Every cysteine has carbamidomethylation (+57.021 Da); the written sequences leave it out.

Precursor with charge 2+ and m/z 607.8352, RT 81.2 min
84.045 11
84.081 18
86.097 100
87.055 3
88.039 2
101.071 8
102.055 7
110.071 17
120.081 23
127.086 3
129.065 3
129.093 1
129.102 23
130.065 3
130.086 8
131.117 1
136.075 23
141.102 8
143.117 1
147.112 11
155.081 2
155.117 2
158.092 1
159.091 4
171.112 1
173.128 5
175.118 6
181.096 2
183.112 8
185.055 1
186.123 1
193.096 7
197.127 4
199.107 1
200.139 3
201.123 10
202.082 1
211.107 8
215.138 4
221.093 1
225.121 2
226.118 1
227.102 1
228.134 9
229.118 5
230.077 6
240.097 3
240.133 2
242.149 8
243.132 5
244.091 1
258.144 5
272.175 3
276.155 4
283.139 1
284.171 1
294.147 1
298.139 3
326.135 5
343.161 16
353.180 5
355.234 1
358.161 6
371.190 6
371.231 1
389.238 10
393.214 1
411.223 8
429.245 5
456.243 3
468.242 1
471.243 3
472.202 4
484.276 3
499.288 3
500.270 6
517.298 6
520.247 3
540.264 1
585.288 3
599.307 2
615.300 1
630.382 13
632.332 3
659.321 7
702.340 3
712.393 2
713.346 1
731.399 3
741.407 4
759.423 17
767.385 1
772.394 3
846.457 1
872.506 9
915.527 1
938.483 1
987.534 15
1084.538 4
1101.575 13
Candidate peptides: {"INDLELQLEK": "99%"}
Monoisotopic mass: 1213.6554 Da
Precursor error: +0.4 ppm
Intensity explained: 67%
Bond coverage: 9 of 9
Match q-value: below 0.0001
Protein's organism: Mytilus edulis
Neutral mass: 1213.656 Da
Residues whose order the peaks leave open: none
Annotated peaks: 147.112 y1, 276.155 y2, 389.238 y3, 517.298 y4, 630.382 y5, 759.423 y6, 872.506 y7, 987.534 y8, 1101.575 y9, 228.134 b2, 343.161 b3, 456.243 b4, 585.288 b5, 129.102 y1-H2O, 130.086 y1-NH3, 258.144 y2-H2O, 371.231 y3-H2O, 499.288 y4-H2O, 500.270 y4-NH3, 741.407 y6-H2O, 211.107 b2-NH3, 326.135 b3-NH3, 200.139 a2, 201.123 DL-CO internal, 202.082 ND-CO internal, 215.138 LE-CO internal, 225.121 LE-H2O internal, 229.118 DL internal, 230.077 ND internal, 242.149 LQ internal, 243.132 LE internal, 353.180 ELQ-H2O internal, 355.234 LQL internal, 358.161 DLE internal, 371.190 ELQ internal, 471.243 DLEL internal, 472.202 NDLE internal, 484.276 LELQ internal, 84.045 imm. E-H2O, 84.081 imm. K-NH3, 86.097 imm. L/I, 87.055 imm. N, 88.039 imm. D, 101.071 imm. Q, 102.055 imm. E

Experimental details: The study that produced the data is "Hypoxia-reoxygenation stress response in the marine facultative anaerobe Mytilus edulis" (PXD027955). Sample: Mytilus edulis. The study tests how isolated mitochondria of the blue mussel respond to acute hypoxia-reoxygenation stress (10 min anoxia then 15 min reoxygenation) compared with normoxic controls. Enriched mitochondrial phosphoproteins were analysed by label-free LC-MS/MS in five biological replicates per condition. Experimental condition: material: digestive gland mitochondria; extract: phosphoprotein enrichment; treatment: normoxic control. Protease: trypsin. Instrument of acquisition: Q Exactive.